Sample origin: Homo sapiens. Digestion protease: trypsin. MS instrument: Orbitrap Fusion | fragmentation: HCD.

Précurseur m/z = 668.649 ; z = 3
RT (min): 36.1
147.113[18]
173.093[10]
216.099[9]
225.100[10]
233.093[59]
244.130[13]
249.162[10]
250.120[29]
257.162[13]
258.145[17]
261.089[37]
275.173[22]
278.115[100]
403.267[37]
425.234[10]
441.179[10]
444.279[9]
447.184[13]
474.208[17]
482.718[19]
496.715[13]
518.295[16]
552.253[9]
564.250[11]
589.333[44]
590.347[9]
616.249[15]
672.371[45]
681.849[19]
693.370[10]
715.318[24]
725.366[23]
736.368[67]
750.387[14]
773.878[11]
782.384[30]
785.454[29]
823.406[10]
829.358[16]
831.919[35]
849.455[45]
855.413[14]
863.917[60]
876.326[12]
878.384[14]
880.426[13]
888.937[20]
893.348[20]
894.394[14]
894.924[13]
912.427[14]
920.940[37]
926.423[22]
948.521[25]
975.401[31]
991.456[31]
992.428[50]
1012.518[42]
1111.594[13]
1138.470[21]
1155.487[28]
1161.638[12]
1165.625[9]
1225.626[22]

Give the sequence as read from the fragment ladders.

The neutral mass calculated from the precursor m/z 668.649 and charge 3+ is 2002.925 Da.

y ladder, read from the C-terminal end, beginning with water plus a proton (19.018):
y1 147.113: +128.095 = K
y2 275.173: +128.060 = Q
y3 403.267: +128.094 = K
y4 518.295: +115.028 = D
y5 589.333: +71.038 = A
y6 736.368: +147.035 = M(+15.99)
y7 849.455: +113.087 = L/I
y8 1012.518: +163.063 = Y
y9 1111.594: +99.076 = V
y10 1225.626: +114.032 = N
Last y ion to whole peptide (MH+): 778.31 = a gap, not read here

b-ion series, N-terminus onward, starting at 1.007 (a proton):
b2 278.115: +277.108 = maybe N + Y; order not shown
b3 441.179: +163.064 = Y
b ion 893.348: +452.169 = a gap, not read here
b ion 992.428: +99.080 = V
b ion 1155.487: +163.059 = Y

Given the precursor mass, the b ion at 441.179 and the y ion at 1225.626 break bonds that are 338.13 apart: a gap, not read here

Partial sequence: [277.108]Y[338.13]NVYLM[Oxidation]ADKQK. Each L may be isoleucine.

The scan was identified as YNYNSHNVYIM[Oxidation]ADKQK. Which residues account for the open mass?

YN weighs 277.106, for the gap of 277.108.
NSH weighs 338.134, for the gap of 338.13.
The peptide's calculated mass is 2002.921 Da.

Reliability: 0.99
Peaks accounted for: 278.115: b2; 736.368: y6; 863.917: y14²⁺; 992.428: b8; 849.455: y7; 672.371: y6-CH4SO; 589.333: y5; 1012.518: y8; 403.267: y3; 261.089: b2-NH3; 920.940: y15²⁺; 831.919: y14-CH4SO²⁺; 975.401: b8-NH3; 782.384: y13²⁺; 250.120: a2; 785.454: y7-CH4SO; 1155.487: b9; 948.521: y8-CH4SO; 725.366: y12²⁺; 1225.626: y10; 275.173: y2; 1138.470: b9-NH3; 888.937: y15-CH4SO²⁺; 893.348: b7; 681.849: y11²⁺; 147.113: y1; 258.145: y2-NH3; 518.295: y4; 855.413: y14-NH3²⁺; 750.387: y13-CH4SO²⁺; 912.427: y15-NH3²⁺; 496.715: b8²⁺; 257.162: y2-H2O; 1111.594: y9; 244.130: int DK; 447.184: b7²⁺; 876.326: b7-NH3; 1161.638: y10-CH4SO; 773.878: y13-NH3²⁺; 225.100: int SH; 425.234: y7²⁺; 441.179: b3; 693.370: y12-CH4SO²⁺